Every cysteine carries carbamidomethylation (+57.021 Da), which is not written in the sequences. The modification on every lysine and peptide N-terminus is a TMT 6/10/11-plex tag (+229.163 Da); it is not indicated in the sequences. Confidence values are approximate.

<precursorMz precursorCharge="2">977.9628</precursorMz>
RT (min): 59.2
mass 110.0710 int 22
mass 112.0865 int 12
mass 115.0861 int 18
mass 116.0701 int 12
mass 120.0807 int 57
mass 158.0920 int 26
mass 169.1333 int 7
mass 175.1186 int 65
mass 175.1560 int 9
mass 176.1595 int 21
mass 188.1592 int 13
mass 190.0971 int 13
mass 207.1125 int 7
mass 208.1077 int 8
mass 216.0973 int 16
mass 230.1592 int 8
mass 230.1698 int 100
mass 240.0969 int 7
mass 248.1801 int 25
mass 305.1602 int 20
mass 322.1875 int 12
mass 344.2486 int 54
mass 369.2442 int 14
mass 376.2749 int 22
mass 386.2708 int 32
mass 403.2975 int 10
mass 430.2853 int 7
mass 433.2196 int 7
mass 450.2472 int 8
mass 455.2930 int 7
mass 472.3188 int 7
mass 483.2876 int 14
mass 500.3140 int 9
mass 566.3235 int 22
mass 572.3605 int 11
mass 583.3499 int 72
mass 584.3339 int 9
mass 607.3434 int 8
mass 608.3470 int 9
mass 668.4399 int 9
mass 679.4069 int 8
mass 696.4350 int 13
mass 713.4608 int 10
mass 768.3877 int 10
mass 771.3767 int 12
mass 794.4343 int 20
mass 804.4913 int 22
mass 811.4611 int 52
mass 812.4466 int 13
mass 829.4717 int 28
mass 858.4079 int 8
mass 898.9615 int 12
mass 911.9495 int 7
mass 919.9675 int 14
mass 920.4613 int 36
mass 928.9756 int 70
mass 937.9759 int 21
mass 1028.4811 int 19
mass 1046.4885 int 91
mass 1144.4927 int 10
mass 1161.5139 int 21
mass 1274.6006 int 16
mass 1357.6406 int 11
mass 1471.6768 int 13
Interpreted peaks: 230.1698 whole tag; 1046.4885 y9; 583.3499 b3-H3PO4; 928.9756 parent-H3PO4^2+; 175.1186 y1; 120.0807 immonium F; 811.4611 b5-H3PO4; 386.2708 b1; 158.0920 y1-NH3; 1161.5139 y10; 305.1602 y2-NH3; 1028.4811 y9-H2O; 1274.6006 y11; 216.0973 int. SQ; 483.2876 b2-NH3; 1471.6768 y13-H3PO4; 696.4350 b4-H3PO4; 112.0865 immonium R-NH3; 771.3767 y6; 322.1875 y2; 1357.6406 y12-H3PO4; 768.3877 b12-H3PO4^2+; 1144.4927 y10-NH3; 500.3140 b2; 450.2472 y3; 858.4079 y7; 472.3188 a2; 433.2196 y3-NH3
Top hit: RNT[Phospho]IDSTSSFSQFR (0.98)
PTMs: phosphorylation on T3
Error: -1.9 ppm
Bond coverage: 10 of 13
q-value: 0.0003
Species: Homo sapiens
Observed mass: 1953.911 Da
Order not fixed by the main ion series: S6-T7, S9-S11

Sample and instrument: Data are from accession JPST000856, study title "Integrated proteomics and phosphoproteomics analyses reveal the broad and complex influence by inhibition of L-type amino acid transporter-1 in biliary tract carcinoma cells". In terms of species, the sample is from Homo sapiens. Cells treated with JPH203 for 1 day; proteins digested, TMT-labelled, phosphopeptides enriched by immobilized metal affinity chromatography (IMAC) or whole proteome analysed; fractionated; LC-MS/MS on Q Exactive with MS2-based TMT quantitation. Conditions of this sample: strain: KKU-100; material: biliary tract cancer cells; extract: IMAC phosphopeptide enrichment. Enzymatic digestion was performed using trypsin. Spectra were acquired on Q Exactive.